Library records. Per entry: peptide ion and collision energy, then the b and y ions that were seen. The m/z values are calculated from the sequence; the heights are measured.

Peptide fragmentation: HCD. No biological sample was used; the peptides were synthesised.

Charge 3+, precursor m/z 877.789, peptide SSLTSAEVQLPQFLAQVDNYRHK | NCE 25
147.113	2 (y1)
175.071	8 (b2)
288.155	11 (b3)
302.172	4 (y4^2)
359.193	3 (y5^2)
389.203	29 (b4)
440.273	3 (y3)
476.235	6 (b5)
530.270	6 (y8^2)
547.272	10 (b6)
676.315	14 (b7)
695.865	3 (y11^2)
717.379	9 (y5)
775.383	10 (b8)
808.421	100 (y13^2)
832.406	6 (y6)
864.963	57 (y14^2)
903.442	5 (b9)
928.992	77 (y15^2)
931.474	5 (y7)
978.526	83 (y16^2)
1016.526	10 (b10)
1043.047	82 (y17^2)
1059.533	5 (y8)
1078.566	70 (y18^2)
1113.579	14 (b11)
1122.082	87 (y19^2)
1130.570	7 (y9)
1172.606	59 (y20^2)
1229.148	4 (y21^2)
1243.654	4 (y10)
1615.834	13 (y13)

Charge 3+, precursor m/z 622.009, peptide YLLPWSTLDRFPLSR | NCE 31
175.119	2 (y1)
262.151	1 (y2)
277.155	30 (b2)
388.232	3 (y6^2)
390.239	2 (b3)
445.746	1 (y7^2)
472.288	1 (y4)
502.288	1 (y8^2)
552.812	1 (y9^2)
596.328	9 (y10^2)
619.356	1 (y5)
689.367	12 (y11^2)
737.894	100 (y12^2)
775.457	2 (y6)
794.436	32 (y13^2)
850.978	5 (y14^2)

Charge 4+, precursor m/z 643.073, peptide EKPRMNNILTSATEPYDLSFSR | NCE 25
175.119	2 (y1)
248.629	1 (y4^2)
258.145	2 (b2)
262.151	4 (y2)
305.171	1 (y5^2)
355.198	1 (b3)
362.685	1 (y6^2)
409.219	11 (y3)
444.217	1 (y7^2)
486.257	2 (b13^3)
492.258	3 (b8^2)
492.743	100 (y8^2)
496.251	35 (y4)
529.272	1 (b14^3)
548.800	6 (b9^2)
557.264	2 (y9^2)
561.622	2 (b15^3)
599.324	8 (b10^2)
609.336	22 (y5)
642.840	13 (b11^2)
654.319	1 (b17^3)
678.359	15 (b12^2)
724.362	34 (y6)
728.882	16 (b13^2)
756.382	1 (b6)
771.383	2 (y20^3)
793.404	49 (b14^2)
841.930	1 (b15^2)
850.430	1 (y15^2)
870.425	1 (b7)
887.426	17 (y7)
907.452	1 (y16^2)
923.462	1 (b16^2)
980.975	8 (b17^2)
983.509	3 (b8)
984.479	57 (y8)
1037.517	1 (b18^2)
1096.593	3 (b9)
1113.521	2 (y9)
1197.641	1 (b10)
1214.569	1 (y10)